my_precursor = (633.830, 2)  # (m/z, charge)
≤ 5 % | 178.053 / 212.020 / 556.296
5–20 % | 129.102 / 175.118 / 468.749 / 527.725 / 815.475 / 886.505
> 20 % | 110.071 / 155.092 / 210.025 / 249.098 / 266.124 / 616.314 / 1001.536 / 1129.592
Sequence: HQDASAGLALQR
Certainty: probable
Theoretical neutral mass: 1265.6476 Da; Share of listed intensity explained: 74%; Bonds covered: 5 of 11; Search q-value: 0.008; Stretches of unproven order: S5-Q11
Ions assigned: 175.118 is y1 | 815.475 is y8 | 886.505 is y9 | 1001.536 is y10 | 1129.592 is y11 | 266.124 is b2 | 556.296 is y11-H2O++ | 249.098 is b2-NH3 | 110.071 is imm. H

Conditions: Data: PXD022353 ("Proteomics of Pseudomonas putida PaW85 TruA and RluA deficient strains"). The sample originates from Pseudomonas putida KT2440. Conditions of this sample: strain: PaW85 (KT2440 isogenic); material: whole cells; genotype: truA deletion; medium: M9 glucose + casamino acids; time: mid-log phase. Proteins were digested with trypsin. Instrument: LTQ Orbitrap XL.